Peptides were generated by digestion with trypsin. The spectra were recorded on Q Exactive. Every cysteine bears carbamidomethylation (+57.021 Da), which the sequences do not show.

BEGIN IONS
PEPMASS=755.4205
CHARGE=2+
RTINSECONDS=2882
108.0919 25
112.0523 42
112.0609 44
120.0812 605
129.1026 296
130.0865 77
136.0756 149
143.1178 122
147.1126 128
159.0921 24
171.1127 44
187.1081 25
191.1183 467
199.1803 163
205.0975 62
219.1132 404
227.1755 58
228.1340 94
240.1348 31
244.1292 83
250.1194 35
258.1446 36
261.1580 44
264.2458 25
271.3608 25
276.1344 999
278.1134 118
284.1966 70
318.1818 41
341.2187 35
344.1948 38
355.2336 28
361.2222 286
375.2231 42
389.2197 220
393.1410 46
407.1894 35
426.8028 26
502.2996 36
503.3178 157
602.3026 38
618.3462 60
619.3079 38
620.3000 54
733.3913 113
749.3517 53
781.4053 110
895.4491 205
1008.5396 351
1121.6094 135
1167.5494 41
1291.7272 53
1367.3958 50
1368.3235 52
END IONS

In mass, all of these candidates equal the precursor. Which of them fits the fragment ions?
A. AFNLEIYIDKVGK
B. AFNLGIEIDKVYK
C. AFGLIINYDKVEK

Answer: C

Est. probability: 99%
Identified fragments:
120.0812: imm. F
129.1026: y1-H2O
130.0865: y1-NH3
136.0756: imm. Y
143.1178: int. GL-CO
147.1126: y1
171.1127: int. GL
191.1183: a2
199.1803: int. LI-CO
205.0975: int. FG
219.1132: b2
227.1755: int. LI
228.1340: int. IN
244.1292: int. DK
250.1194: int. NY-CO
258.1446: y2-H2O
276.1344: b3
278.1134: int. NY
284.1966: int. GLI
318.1818: int. FGL
341.2187: int. IIN
361.2222: a4
375.2231: y3
389.2197: b4
393.1410: int. NYD
407.1894: int. YDK
502.2996: b5
503.3178: y4
618.3462: y5
781.4053: y6
895.4491: y7
1008.5396: y8
1121.6094: y9
1291.7272: y11